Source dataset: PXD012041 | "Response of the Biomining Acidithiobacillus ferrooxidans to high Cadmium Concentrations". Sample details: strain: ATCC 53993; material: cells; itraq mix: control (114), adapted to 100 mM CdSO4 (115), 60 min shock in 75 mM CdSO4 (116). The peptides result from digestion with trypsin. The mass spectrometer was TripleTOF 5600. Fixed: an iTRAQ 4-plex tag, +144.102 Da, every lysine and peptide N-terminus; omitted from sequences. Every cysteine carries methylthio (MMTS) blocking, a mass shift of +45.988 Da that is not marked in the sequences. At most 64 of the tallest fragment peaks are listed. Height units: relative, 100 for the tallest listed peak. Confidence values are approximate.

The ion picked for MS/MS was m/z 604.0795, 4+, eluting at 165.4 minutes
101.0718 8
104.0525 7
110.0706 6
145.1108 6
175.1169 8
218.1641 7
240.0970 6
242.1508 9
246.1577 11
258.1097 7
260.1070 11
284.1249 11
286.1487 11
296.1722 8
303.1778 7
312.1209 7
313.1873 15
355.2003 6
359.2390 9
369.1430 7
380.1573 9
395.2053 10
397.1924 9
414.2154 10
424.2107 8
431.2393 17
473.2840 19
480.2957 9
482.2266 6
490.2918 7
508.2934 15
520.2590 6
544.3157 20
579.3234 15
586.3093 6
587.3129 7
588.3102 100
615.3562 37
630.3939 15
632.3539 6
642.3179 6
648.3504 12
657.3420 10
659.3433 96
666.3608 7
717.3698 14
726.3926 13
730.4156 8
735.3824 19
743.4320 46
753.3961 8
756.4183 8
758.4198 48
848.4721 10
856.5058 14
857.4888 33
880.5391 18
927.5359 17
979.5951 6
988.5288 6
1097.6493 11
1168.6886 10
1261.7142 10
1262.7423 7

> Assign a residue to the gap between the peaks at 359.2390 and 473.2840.
The gap comes to 114.0450. The residue that fits is asparagine (N), residue mass 114.0429.

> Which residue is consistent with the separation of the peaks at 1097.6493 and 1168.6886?
The two peaks differ by 71.0393; this matches alanine (A), residue mass 71.0371.

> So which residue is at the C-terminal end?
Residue: arginine (R).

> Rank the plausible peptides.
TLNDAVVMQEAGLAIQALQQR
Confidence: 99%

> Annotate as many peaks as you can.
101.0718 is immonium Q; 104.0525 is immonium M; 145.1108 is cleaved tag; 175.1169 is y1; 218.1641 is a1; 240.0970 is int. QE-H2O; 242.1508 is int. IQ; 246.1577 is b1; 258.1097 is int. QE; 260.1070 is int. MQ; 286.1487 is y2-NH3; 303.1778 is y2; 313.1873 is int. AIQ; 359.2390 is b2; 414.2154 is y3-NH3; 431.2393 is y3; 473.2840 is b3; 544.3157 is y4; 588.3102 is b4; 615.3562 is y5; 642.3179 is b5-NH3; 659.3433 is b5; 726.3926 is y6-NH3; 758.4198 is b6; 856.5058 is y7; 857.4888 is b7; 927.5359 is y8; 988.5288 is b8; 1097.6493 is y10; 1168.6886 is y11

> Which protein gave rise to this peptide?
Dienelactone hydrolase family protein (DN052_14775, A0A2W1JZP9), residues 83 to 103.

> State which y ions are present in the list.
y1, y2, y3, y4, y5, y7, y8, y10 and y11.